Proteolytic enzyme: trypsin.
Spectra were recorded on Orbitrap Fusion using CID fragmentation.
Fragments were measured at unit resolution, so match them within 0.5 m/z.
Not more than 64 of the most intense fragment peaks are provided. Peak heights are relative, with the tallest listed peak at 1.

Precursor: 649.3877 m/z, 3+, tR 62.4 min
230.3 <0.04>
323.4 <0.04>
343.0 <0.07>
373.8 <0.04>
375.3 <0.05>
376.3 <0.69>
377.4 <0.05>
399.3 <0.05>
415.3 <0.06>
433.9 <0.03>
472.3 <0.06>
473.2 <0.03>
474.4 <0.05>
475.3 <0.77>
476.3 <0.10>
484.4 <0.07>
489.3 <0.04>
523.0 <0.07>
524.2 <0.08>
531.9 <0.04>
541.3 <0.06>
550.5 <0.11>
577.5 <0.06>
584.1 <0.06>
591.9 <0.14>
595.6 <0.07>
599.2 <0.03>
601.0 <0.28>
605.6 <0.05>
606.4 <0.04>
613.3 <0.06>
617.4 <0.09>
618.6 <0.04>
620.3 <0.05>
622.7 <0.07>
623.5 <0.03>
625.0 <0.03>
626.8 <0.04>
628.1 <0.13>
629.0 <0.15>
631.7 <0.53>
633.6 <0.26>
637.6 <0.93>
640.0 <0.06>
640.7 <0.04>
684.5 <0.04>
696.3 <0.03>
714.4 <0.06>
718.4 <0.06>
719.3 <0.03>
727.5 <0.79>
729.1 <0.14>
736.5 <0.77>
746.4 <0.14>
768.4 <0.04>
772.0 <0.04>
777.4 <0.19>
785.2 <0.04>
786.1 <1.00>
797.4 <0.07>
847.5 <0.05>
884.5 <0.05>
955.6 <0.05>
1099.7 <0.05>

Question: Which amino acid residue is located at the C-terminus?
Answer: Lysine, symbol K.

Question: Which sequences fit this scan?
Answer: (tmt)-HFVALSTNTTK(ac)VK(tmt)
Conf.: 99%

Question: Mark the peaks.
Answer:
376.3	y1
475.3	y2
746.4	y4
847.5	y5
531.9	y7++
631.7	y9++
613.3	b3
684.5	b4
797.4	b5
884.5	b6
1099.7	b8
550.5	b8++
601.0	b9++
736.5	b11++
786.1	b12++
591.9	b9-H2O++
727.5	b11-H2O++
777.4	b12-NH3++ or b12-H2O++
377.4	y1 isotope
476.3	y2 isotope

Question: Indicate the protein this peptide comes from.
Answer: Glucose-6-phosphate isomerase (GPI, P06744), residues 242 to 254.

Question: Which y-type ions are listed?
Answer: y1, y2, y4, y5, y7 and y9.